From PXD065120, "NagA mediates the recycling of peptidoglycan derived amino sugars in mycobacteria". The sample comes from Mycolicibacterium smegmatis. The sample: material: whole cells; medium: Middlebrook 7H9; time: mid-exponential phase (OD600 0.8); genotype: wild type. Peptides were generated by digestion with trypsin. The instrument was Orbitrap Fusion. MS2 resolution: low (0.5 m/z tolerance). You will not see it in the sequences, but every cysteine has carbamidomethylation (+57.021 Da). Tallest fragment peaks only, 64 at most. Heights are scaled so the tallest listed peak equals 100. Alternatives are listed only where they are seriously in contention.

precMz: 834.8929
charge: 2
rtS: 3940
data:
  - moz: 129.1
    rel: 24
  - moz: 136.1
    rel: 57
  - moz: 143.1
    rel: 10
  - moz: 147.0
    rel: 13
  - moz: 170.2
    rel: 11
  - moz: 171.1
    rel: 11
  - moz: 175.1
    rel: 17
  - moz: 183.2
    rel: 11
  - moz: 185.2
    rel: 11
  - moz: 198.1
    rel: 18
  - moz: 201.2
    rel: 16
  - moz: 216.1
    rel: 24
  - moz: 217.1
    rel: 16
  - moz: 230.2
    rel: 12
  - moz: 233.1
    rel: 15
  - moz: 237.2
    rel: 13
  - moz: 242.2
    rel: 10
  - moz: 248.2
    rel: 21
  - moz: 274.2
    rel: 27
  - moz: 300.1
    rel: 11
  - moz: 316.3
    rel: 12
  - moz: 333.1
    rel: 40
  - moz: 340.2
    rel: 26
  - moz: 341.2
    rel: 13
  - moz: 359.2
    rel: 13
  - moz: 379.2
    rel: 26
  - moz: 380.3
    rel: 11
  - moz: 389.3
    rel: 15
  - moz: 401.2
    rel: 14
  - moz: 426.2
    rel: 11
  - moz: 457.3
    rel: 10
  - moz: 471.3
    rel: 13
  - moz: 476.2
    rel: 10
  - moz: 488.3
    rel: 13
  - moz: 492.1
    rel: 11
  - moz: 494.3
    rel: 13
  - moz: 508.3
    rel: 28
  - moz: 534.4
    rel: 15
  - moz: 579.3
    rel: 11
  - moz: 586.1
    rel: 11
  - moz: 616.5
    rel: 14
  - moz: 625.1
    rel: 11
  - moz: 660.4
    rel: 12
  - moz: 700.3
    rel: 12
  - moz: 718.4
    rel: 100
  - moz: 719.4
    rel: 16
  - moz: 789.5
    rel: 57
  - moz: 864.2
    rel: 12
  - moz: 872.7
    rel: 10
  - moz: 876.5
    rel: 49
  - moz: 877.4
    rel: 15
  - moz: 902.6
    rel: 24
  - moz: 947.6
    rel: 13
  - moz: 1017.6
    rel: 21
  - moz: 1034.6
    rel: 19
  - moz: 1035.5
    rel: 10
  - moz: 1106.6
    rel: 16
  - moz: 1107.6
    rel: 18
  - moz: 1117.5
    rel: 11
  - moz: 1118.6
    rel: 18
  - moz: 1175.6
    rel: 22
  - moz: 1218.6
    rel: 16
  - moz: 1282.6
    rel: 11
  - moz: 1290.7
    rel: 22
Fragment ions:
129.1: y1-H2O
136.1: Y immonium
198.1: b3-H2O
216.1: b3
230.2: y2-H2O
248.2: y2
379.2: b4 or y3
476.2: b5-H2O
494.3: b5
508.3: y4
718.4: y6
719.4: y6 iso1
789.5: y7
902.6: y8
1017.6: y9
1118.6: y10
1175.6: y11
1290.7: y12
Peptide candidates:
1. GGTYDGTDIAPLEMTK, 99%
Mods: none
Molecular formula: C71H113N17O27S
Error: -0.0 ppm
Matched intensity: 43%
Backbone bonds with an ion: 10 of 15
Source protein: 5-methyltetrahydropteroyltriglutamate--homocysteine methyltransferase (metE, A0R6Q9)
Location: 114-129
Protein's organism: Mycolicibacterium smegmatis
Neutral mass: 1667.771 Da
Residues whose order the peaks leave open: G1-T3, P11-L12, E13-M14, T15-K16